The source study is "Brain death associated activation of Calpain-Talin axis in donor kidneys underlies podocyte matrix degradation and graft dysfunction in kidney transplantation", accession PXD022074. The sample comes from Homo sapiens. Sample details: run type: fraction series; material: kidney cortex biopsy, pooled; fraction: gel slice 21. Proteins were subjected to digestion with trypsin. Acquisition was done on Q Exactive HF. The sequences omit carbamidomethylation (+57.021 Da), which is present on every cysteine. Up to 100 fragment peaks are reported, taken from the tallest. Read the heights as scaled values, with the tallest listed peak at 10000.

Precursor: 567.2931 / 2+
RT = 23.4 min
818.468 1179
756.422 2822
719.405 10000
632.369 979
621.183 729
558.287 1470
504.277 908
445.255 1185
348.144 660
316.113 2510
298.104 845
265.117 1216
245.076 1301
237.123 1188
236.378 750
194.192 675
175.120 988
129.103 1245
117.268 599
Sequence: EDAVSKEVTR (99%)
Modified residues: none
Chemical formula: C46H80N14O19
Matched intensity: 68%
Bonds covered: 6 of 9
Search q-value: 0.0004
Order not fixed by the main ion series: E1-D2, E7-T9
Marked peaks:
175.120 y1
245.076 b2
298.104 b3-H2O
316.113 b3
445.255 y8++
504.277 y4
558.287 prec-H2O++
632.369 y5
719.405 y6
818.468 y7